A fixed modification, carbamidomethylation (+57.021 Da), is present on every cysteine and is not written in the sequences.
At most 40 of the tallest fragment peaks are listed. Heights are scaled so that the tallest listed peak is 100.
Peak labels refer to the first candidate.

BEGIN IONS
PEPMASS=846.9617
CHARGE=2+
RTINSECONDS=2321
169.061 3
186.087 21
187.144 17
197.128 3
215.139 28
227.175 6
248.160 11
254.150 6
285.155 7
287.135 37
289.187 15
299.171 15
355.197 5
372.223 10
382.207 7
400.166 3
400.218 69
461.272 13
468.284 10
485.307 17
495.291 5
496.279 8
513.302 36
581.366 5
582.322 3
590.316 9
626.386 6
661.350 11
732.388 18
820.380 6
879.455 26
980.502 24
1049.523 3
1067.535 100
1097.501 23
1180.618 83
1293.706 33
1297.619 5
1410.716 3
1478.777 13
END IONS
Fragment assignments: 1067.535 y10 | 1180.618 y11 | 400.218 b4 | 287.135 internal TGQ | 513.302 b5 | 1293.706 y12 | 215.139 b2 | 879.455 y8 | 980.502 y9 | 186.087 internal GQ | 732.388 y7 | 485.307 a5 | 187.144 a2 | 299.171 internal GQI | 1478.777 y14 | 461.272 y4 | 661.350 y6 | 248.160 y2 | 372.223 a4 | 590.316 y5 | 496.279 b5-NH3 | 382.207 b4-H2O | 254.150 b3-H2O | 227.175 internal II | 626.386 b6 | 495.291 b5-H2O | 197.128 b2-H2O | 1049.523 y10-H2O
Proposed peptides: {"ITGQIISTFAAENVTK": "99%"}
Formula: C75H125N19O25
Calculated mass: 1691.9094 Da
Error: -0.3 ppm
Matched intensity: 88%
Cleavages seen: 11 of 15
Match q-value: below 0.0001
Protein match: Uncharacterized protein (NEZAVI_LOCUS2683, A0A9P0EB79)
Residues: 89-104
Observed mass: 1691.909 Da

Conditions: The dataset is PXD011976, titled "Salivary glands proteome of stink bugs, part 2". Taxonomy: Nezara viridula. Sample details: material: salivary glands; sex and stage: mature female; extract: soluble protein extract, trypsin digest. The protease used was trypsin. The mass spectrometer used for acquisition was Q Exactive Plus.